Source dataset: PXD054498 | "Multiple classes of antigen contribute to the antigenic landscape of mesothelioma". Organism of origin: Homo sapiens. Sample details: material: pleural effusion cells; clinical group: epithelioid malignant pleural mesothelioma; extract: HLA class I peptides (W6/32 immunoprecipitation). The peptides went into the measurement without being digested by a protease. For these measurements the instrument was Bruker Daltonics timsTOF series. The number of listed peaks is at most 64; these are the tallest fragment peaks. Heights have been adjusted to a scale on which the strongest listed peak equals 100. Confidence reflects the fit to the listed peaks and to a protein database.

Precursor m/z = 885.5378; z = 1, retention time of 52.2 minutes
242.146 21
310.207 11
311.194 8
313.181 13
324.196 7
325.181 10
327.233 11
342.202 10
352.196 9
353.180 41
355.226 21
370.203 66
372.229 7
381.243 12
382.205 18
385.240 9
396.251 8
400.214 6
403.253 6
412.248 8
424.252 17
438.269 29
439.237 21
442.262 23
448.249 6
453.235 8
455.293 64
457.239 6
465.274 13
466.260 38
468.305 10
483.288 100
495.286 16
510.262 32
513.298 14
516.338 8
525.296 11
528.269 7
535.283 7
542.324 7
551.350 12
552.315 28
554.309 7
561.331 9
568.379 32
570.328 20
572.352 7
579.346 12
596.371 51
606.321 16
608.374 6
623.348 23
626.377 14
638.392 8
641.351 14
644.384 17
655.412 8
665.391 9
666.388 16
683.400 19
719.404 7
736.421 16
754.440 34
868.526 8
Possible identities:
#1 IQAGLLSAL 0.75
#2 QLQLSLAI 0.20
Precursor neutral mass: 884.531 Da
Fragment annotation (top candidate): 403.253 is y(4), 516.338 is y(5) +L, 644.384 is y(7) +AG, 242.146 is b(2) +IQ, 313.181 is b(3) +A, 370.203 is b(4) +G, 483.288 is b(5) +L, 596.371 is b(6) +L, 683.400 is b(7) +S, 754.440 is b(8) +A, 385.240 is y(4)-18, 626.377 is y(7)-18, 352.196 is b(4)-18, 353.180 is b(4)-17, 465.274 is b(5)-18, 466.260 is b(5)-17, 579.346 is b(6)-17, 665.391 is b(7)-18, 666.388 is b(7)-17, 736.421 is b(8)-18, 455.293 is a(5), 568.379 is a(6), 655.412 is a(7), 868.526 is parent-17, 355.226 is int. AGLL